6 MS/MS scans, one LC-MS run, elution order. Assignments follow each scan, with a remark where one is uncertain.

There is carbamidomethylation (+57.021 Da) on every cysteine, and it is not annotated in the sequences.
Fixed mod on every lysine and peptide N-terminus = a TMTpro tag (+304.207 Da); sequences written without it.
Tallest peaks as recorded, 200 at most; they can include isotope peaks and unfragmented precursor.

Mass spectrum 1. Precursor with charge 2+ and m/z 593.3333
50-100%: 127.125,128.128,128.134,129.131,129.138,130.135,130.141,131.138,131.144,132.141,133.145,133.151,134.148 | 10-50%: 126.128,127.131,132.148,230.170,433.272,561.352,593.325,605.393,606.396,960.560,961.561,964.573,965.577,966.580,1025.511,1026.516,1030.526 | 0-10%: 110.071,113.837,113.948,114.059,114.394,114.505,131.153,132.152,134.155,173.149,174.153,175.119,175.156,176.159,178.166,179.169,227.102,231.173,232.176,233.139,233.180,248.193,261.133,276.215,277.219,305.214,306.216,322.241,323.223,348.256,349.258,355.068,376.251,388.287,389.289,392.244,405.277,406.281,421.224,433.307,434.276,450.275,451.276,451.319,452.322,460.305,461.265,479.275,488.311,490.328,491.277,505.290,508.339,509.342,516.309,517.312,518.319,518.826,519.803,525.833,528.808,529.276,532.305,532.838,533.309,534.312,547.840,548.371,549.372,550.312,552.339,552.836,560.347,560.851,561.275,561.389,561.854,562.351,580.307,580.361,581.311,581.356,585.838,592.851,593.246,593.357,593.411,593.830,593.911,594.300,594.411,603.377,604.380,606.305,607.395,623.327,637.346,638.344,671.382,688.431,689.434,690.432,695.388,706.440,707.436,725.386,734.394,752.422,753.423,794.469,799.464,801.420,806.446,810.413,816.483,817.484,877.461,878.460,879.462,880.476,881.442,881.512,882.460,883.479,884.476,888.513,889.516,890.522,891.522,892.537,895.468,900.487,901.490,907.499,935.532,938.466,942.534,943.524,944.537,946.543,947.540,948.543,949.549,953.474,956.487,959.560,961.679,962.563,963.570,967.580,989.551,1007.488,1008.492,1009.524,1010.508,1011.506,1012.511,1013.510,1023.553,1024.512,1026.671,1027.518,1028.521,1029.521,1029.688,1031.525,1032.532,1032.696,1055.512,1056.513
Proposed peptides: none found
Neutral mass: 1184.652 Da

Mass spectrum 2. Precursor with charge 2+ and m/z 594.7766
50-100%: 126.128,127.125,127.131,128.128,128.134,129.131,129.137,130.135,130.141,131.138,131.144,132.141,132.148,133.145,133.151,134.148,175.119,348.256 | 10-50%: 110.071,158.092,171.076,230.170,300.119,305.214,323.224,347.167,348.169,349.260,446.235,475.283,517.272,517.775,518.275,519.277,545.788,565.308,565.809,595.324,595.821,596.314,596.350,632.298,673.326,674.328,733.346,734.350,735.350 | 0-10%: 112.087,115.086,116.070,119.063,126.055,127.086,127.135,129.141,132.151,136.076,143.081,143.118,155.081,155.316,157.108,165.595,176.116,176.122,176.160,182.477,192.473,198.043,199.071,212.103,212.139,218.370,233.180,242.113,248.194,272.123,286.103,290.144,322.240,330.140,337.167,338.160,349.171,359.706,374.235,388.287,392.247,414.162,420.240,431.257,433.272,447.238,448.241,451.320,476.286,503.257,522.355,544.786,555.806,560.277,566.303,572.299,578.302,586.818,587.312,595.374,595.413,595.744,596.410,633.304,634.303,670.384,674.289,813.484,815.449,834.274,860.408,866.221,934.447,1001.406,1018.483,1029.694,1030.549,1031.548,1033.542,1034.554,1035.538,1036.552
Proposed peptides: unidentified
Neutral mass: 1187.539 Da

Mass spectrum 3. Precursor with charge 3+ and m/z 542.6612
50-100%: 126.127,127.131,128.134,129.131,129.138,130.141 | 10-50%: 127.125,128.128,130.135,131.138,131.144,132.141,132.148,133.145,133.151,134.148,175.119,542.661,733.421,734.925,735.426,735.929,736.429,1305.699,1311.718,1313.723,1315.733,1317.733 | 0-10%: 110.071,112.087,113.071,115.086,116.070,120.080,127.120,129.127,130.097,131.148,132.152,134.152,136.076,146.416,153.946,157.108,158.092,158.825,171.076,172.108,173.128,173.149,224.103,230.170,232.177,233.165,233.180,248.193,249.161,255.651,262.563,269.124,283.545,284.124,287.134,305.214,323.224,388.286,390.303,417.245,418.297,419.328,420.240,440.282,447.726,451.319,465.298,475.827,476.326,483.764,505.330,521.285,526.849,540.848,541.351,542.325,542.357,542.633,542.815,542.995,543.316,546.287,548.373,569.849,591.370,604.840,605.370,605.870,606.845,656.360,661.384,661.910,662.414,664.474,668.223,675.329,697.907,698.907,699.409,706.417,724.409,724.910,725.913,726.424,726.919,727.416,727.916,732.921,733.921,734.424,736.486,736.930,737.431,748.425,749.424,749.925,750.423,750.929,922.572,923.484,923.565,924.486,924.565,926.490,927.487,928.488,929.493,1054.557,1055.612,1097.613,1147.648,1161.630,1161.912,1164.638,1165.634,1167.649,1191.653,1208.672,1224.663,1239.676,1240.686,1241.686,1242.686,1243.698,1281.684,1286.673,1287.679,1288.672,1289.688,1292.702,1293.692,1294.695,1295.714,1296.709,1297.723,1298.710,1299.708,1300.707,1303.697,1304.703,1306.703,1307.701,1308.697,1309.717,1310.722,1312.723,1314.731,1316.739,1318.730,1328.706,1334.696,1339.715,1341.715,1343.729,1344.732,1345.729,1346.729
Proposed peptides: unknown
Neutral mass: 1624.962 Da

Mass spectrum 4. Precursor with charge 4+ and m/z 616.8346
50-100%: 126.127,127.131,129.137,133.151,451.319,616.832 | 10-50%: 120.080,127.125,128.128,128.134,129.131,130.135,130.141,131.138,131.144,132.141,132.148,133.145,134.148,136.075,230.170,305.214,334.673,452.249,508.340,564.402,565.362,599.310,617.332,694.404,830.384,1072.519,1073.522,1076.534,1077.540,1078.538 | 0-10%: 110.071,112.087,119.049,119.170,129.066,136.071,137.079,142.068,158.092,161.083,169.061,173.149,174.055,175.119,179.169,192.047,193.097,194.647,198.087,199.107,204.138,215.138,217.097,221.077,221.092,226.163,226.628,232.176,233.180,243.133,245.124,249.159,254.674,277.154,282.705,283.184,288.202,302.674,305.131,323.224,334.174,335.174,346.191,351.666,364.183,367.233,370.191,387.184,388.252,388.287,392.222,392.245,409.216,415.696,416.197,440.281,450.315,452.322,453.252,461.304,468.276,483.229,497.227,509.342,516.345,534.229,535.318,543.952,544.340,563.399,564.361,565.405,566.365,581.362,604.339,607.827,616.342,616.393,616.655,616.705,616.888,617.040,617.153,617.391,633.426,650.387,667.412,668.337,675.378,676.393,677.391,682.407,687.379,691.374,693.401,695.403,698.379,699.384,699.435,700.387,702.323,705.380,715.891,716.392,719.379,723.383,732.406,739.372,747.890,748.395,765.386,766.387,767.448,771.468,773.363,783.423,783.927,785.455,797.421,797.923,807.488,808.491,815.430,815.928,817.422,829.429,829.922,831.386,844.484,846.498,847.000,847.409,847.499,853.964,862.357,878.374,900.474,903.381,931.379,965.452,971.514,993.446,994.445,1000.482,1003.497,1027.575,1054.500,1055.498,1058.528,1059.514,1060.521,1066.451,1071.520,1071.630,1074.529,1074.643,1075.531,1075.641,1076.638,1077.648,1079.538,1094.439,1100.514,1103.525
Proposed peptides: no confident match
Neutral mass: 2463.309 Da

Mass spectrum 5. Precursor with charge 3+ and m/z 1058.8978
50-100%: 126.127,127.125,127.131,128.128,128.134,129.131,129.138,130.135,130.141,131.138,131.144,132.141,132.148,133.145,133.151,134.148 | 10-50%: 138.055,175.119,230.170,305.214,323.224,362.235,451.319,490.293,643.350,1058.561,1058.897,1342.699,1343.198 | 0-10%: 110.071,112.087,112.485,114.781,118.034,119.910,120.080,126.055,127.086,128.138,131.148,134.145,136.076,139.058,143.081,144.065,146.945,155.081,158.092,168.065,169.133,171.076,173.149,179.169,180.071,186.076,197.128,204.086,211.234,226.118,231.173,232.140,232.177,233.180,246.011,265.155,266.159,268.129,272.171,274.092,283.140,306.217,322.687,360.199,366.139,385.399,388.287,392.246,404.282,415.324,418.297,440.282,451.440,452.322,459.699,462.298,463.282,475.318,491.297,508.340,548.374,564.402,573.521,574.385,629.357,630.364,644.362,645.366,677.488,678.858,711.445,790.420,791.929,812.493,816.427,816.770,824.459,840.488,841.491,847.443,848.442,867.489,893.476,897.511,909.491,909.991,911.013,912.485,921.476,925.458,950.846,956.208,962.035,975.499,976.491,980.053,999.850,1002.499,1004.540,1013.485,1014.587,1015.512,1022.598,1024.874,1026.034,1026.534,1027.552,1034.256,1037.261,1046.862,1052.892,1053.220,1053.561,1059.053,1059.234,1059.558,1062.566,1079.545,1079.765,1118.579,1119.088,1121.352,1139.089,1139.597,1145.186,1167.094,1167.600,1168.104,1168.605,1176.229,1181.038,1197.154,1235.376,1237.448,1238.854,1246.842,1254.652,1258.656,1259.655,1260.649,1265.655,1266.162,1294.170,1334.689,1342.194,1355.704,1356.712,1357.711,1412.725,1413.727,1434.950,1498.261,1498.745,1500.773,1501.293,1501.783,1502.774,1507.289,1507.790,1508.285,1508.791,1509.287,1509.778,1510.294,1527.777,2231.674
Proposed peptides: no reliable match
Neutral mass: 3173.672 Da

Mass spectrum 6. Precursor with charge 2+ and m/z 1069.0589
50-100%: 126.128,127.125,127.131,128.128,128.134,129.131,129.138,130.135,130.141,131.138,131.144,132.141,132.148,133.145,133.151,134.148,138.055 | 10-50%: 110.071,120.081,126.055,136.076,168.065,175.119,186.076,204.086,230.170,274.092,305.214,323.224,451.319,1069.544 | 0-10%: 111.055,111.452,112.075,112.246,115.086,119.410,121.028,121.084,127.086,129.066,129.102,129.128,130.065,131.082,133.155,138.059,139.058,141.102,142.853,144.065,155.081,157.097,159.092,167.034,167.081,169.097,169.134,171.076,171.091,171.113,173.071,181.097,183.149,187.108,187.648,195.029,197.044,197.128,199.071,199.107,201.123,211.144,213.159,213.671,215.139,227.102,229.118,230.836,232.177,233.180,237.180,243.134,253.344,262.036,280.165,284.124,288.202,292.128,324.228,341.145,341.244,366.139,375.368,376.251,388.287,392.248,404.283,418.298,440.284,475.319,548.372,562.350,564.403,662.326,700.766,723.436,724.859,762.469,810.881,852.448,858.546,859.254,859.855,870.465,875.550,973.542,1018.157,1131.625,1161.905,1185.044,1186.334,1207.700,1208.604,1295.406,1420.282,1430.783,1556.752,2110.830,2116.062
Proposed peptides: none found
Neutral mass: 2136.103 Da

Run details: The sample analysed here came from Homo sapiens. Cleaved with trypsin. Mass spectrometer Orbitrap Exploris 480, fragmentation HCD.